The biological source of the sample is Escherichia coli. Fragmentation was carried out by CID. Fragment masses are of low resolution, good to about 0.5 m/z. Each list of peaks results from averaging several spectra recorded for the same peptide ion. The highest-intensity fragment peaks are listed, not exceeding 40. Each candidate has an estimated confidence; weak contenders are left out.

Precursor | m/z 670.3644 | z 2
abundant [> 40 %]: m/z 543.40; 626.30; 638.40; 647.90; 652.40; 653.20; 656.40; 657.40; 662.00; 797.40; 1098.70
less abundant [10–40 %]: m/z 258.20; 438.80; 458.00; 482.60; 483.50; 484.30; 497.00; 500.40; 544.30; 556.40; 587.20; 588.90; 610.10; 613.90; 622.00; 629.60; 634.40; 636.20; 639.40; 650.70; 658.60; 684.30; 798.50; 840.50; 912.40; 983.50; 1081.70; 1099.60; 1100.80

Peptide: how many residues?
Its length is 12 residues.

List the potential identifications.
IKDADLPSPQQK
Estimated confidence: 99%

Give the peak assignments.
b6 656.40
y10 1098.70
y7 797.40
b5 543.40
b6-H2O 638.40
y11^2 613.90
b8 840.50
y4 500.40
y10 13C 1099.60
y7 13C 798.50
y8 912.40
y6 684.30
y9 983.50
b5 13C 544.30
y2-NH3 258.20
y5 587.20